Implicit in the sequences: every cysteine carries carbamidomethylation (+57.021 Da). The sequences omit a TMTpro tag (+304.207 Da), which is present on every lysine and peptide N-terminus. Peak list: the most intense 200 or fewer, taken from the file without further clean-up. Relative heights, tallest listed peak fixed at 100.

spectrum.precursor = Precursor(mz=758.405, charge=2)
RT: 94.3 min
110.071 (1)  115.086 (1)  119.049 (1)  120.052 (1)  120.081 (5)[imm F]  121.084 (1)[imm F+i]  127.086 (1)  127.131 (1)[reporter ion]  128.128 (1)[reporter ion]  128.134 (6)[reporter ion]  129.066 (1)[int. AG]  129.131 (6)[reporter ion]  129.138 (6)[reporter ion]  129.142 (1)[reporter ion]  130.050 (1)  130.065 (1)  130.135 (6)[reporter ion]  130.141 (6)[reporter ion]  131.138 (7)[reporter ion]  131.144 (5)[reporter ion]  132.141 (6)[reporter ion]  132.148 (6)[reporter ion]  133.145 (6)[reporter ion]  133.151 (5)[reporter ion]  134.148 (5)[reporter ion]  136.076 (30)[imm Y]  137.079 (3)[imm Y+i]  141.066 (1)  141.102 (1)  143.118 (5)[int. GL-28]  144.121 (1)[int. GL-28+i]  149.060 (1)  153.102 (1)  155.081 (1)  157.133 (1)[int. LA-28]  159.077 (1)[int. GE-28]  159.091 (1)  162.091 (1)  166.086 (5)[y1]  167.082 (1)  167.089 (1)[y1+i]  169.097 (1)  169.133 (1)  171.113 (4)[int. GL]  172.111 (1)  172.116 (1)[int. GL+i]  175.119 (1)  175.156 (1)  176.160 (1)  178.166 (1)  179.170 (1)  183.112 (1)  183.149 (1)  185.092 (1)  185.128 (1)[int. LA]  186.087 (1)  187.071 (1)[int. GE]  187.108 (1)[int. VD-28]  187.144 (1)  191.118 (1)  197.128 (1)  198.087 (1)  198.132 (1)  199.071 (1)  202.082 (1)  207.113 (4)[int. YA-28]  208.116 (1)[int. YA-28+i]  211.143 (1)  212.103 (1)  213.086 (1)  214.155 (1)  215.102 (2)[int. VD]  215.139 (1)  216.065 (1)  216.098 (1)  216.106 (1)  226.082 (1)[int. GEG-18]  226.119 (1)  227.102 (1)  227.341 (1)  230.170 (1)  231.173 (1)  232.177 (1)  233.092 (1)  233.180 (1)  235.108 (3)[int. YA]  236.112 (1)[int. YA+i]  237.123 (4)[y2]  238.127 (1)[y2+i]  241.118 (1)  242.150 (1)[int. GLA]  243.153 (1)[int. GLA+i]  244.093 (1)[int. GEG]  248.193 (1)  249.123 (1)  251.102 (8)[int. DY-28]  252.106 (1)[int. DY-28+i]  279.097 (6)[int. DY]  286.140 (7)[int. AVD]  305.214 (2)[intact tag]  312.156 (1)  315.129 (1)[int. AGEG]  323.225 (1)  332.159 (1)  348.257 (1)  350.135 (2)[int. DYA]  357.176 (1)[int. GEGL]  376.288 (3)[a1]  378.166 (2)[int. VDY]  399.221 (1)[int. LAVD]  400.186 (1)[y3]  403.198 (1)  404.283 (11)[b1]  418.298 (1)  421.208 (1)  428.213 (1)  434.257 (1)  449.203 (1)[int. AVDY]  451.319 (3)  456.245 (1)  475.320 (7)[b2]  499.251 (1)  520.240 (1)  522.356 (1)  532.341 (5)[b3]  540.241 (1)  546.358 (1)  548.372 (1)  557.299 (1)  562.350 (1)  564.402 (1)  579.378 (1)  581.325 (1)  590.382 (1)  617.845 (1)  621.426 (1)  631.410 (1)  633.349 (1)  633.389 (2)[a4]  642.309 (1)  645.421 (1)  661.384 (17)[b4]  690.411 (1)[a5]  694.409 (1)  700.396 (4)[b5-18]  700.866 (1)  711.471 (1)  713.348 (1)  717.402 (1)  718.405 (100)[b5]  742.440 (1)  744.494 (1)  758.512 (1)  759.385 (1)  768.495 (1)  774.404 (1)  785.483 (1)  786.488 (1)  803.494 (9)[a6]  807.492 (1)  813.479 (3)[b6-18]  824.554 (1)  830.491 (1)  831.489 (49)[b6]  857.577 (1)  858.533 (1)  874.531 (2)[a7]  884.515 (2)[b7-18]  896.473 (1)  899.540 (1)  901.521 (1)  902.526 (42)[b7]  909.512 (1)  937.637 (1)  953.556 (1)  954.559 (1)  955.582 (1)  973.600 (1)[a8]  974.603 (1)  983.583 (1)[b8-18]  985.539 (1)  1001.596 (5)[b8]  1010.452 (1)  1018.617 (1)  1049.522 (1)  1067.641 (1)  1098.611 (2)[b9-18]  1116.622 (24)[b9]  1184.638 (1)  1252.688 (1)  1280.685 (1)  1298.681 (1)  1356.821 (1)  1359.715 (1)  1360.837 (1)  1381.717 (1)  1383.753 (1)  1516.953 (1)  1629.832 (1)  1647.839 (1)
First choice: VAGEGLAVDYAF
ID confidence: 99%
Alternatives: none close
PTMs: only the fixed ones
Elemental formula: C64[13C]7H107N13[15N]2O21
Bond coverage: 11 of 11
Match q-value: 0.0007
Observed mass: 1514.795 Da
Specificity: one end was not made by the enzyme

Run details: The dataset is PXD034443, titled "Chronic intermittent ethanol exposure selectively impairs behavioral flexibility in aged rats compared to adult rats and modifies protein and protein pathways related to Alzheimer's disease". The biological source of the sample is Rattus norvegicus. The sample: material: hippocampus; time: aged (70 weeks old at start); tmt mix: ethanol gavage and water gavage rats; fraction: 19. The enzyme used for digestion was trypsin. The measurements were made on Q Exactive HF.